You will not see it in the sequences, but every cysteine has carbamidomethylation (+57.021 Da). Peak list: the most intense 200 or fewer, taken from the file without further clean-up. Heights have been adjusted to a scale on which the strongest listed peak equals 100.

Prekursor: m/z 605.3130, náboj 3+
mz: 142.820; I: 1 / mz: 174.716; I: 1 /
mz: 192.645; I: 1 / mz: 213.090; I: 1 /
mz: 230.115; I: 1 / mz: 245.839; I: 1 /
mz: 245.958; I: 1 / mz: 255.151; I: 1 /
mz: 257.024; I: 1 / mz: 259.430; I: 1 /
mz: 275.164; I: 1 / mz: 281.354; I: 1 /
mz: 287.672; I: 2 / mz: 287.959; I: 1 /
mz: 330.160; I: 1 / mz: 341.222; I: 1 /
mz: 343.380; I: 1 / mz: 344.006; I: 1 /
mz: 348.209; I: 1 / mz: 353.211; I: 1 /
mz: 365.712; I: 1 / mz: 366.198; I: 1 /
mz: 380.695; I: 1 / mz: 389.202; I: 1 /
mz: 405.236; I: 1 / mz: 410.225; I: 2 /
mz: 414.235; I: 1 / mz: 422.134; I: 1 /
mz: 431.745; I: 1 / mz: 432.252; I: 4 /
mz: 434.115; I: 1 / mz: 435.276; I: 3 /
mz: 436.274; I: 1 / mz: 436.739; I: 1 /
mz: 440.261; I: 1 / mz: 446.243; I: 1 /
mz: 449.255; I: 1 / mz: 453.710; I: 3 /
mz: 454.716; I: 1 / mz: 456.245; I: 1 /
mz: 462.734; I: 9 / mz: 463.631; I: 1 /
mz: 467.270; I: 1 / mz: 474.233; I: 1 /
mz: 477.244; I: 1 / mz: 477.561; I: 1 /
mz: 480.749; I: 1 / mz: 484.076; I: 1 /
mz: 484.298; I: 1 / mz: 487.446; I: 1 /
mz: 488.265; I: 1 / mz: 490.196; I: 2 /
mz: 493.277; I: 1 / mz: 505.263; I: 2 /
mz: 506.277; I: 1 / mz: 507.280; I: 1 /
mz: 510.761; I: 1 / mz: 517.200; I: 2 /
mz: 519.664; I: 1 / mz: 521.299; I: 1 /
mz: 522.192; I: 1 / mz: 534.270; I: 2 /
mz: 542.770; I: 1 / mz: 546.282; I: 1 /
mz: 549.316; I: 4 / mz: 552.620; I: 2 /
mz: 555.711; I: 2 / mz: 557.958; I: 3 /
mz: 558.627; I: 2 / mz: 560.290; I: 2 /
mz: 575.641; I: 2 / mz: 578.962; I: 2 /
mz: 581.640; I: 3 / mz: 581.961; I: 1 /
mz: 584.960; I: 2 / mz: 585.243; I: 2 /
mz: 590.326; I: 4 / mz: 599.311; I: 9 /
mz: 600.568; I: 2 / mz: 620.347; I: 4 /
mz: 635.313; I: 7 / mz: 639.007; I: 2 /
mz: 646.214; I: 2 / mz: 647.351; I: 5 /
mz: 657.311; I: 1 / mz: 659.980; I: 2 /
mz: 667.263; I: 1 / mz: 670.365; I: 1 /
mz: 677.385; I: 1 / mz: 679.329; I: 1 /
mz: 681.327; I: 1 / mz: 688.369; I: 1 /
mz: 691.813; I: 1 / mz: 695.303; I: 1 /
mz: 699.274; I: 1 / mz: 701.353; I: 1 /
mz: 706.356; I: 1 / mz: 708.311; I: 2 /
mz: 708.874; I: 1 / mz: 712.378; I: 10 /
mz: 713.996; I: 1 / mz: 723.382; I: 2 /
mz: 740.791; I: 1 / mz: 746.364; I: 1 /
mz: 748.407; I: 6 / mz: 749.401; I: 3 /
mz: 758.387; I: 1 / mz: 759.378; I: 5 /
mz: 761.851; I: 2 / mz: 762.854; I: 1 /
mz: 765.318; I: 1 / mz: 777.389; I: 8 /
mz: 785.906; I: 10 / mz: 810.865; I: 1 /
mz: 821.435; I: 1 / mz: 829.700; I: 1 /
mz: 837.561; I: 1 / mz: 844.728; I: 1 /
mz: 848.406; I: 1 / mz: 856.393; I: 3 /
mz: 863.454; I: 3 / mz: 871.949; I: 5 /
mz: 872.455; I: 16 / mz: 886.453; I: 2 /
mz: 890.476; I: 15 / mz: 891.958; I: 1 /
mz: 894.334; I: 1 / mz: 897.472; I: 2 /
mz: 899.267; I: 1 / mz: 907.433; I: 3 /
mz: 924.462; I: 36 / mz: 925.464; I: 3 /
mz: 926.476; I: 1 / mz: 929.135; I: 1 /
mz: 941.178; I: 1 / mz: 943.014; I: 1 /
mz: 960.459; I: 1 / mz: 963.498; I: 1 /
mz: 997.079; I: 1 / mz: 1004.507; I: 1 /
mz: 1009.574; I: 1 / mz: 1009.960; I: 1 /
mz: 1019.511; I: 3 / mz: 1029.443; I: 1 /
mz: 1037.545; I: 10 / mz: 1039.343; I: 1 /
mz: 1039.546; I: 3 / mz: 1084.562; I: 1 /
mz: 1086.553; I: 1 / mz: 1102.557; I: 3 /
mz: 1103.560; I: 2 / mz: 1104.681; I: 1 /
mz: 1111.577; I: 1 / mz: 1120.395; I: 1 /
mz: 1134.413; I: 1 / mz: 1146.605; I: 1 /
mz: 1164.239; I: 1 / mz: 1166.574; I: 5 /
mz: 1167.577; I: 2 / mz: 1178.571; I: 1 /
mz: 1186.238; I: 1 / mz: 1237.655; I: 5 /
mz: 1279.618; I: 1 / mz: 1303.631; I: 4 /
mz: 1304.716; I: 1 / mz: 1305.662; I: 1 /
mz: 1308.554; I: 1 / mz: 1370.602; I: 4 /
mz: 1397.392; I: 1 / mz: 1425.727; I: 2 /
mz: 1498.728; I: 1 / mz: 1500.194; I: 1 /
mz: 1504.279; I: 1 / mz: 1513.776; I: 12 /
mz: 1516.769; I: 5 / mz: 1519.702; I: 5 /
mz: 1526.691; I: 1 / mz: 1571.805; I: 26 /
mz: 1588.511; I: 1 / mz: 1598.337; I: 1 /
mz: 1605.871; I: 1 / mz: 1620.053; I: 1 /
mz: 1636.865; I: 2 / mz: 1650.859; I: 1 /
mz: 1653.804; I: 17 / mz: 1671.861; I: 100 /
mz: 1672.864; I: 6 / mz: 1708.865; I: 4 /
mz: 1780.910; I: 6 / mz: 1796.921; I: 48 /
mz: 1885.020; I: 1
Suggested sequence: AATGPIHELPDYNFIR (99%)
Elemental formula: C83H124N22O24 | Monoisotopic mass: 1812.9159 Da | Error: +0.7 ppm | Matched intensity: 51% | Cleavages seen: 12 of 15 | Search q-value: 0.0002 | Neutral mass: 1812.917 Da | Specificity: one end was not made by the enzyme | Residues whose order the peaks leave open: P10-D11, F14-R16
Fragment matches:
230.115	internal-ATG
275.164	y4^2
389.202	b8^2
435.276	y3
436.739	b9-18^2
462.734	y7^2
477.244	internal-PIHE
490.196	internal-PDYN
493.277	b6-18
510.761	y8-17^2
542.770	b11-18^2
549.316	y4
557.958	y14^3
599.311	parent-18^3
681.327	b13-18^2
708.874	y11^2
712.378	y5
749.401	a8
759.378	b8-18
777.389	b8
785.906	y13^2
871.949	y15^2
872.455	b9-18
890.476	b9
907.433	y7-17
924.462	y7
925.464	y7 13C
1037.545	y8
1084.562	b11-18
1102.557	b11
1103.560	b11 13C
1166.574	y9
1167.577	y9 13C
1303.631	y10
1513.776	y12
1671.861	y14
1672.864	y14 13C

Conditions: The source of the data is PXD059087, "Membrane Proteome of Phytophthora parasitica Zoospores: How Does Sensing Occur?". Sample source (organism): Phytophthora nicotianae. Sample details: material: zoospore flagella membrane fraction; time: zoospore stage; medium: V8 liquid medium, then 2% water agar for 7 days, zoospores released in water; extract: membrane-enriched (Mem-PER), SDS-PAGE gel band in-gel tryptic digest. The digest was prepared with trypsin. The data come from timsTOF Pro.